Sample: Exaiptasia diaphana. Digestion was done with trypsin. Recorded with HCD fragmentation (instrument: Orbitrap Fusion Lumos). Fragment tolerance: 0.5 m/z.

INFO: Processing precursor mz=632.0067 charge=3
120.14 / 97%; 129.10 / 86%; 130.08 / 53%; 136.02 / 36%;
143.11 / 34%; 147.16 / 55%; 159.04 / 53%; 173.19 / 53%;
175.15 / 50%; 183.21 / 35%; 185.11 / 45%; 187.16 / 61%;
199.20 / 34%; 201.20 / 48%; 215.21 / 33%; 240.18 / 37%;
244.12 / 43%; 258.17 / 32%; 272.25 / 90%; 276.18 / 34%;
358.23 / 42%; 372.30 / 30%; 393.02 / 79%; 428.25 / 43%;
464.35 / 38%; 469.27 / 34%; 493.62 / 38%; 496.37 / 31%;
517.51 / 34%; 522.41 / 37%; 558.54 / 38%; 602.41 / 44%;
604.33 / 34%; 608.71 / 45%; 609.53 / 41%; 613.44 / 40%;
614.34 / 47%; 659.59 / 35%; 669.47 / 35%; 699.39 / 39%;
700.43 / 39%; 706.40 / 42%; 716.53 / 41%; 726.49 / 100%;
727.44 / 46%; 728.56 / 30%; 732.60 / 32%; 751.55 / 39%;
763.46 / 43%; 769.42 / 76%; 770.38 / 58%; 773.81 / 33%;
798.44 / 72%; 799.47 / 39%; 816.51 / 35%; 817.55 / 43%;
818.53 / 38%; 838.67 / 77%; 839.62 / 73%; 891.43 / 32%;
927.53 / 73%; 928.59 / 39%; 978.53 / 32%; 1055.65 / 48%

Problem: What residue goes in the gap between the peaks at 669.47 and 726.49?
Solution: Observed difference: 57.02. Matching residue: glycine (G). Residue mass: 57.02.

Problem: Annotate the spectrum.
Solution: 147.16 is y(1) +K; 276.18 is y(2) +E; 522.41 is y(4) +FV; 669.47 is y(5) +F; 726.49 is y(6) +G; 201.20 is b(2) +LS; 272.25 is b(3) +A; 428.25 is b(4) +R; 699.39 is b(7) +PSS; 798.44 is b(8) +V; 927.53 is b(9) +E; 464.35 is b(9)++; 1055.65 is b(10) +Q; 613.44 is b(12)++ +IG; 173.19 is a(2); 120.14 is imm. F; 727.44 is y(6) isotope; 799.47 is b(8) isotope; 928.59 is b(9) isotope

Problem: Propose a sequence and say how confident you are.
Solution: LSARPSSVEQIGFFVEK (secure, 99%)

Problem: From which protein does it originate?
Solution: 2-hydroxyacyl-CoA lyase 1 (A0A913XCW9), residues 106 to 122.

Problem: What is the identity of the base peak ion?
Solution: Peak at m/z 726.49, assigned y(6): the last 6 residues (GFFVEK), charge 1+.